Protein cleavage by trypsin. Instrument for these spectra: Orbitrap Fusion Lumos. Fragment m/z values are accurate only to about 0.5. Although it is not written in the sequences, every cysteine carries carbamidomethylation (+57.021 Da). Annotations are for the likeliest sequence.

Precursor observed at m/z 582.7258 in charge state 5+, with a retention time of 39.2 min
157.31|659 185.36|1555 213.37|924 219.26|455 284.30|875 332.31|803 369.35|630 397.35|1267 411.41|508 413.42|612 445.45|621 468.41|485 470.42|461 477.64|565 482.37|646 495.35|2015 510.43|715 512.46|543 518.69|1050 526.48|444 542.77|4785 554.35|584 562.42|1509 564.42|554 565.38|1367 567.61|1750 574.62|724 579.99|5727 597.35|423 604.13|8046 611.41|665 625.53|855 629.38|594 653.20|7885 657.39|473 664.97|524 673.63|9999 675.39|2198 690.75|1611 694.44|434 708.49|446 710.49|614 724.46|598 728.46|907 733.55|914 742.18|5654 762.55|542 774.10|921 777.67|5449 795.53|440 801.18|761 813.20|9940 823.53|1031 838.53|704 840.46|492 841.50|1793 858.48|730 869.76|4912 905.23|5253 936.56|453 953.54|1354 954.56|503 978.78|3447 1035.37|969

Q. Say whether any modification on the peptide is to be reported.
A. Modifications to report: none.

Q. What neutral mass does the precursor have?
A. 2908.593 Da, where the mass equals 5 times (m/z − 1.00728).

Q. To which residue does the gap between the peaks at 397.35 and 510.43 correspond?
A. Difference 113.08, in line with leucine or isoleucine (L/I) (residue mass 113.08).

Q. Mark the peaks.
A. y9++ = 567.61; y11++ = 673.63; y12++ = 742.18; y13++ = 777.67; y13+++ = 518.69; y14++ = 813.20; y14+++ = 542.77; y15++ = 869.76; y15+++ = 579.99; y16++ = 905.23; y16+++ = 604.13; y17++ = 978.78; y18++ = 1035.37; y18+++ = 690.75; y19+++ = 733.55; b3 = 284.30; b4 = 397.35; b5 = 510.43; b6 = 625.53; b8 = 841.50; b7-H2O = 694.44; b15-H2O++ = 774.10; a2 = 185.36; y3++ or b2 = 213.37

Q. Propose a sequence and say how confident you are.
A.
1. LVALIDSELFAIAAHPDLVERNPHLR	99%

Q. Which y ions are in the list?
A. y9, y11, y12, y13, y14, y15, y16, y17, y18 and y19.

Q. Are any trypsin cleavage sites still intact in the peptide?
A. Total missed: 1 (after R21).

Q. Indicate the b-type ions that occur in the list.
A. b3, b4, b5, b6 and b8.

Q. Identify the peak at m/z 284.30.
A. The ion b3 accounts for m/z 284.30: the first 3 residues (LVA), charge 1+.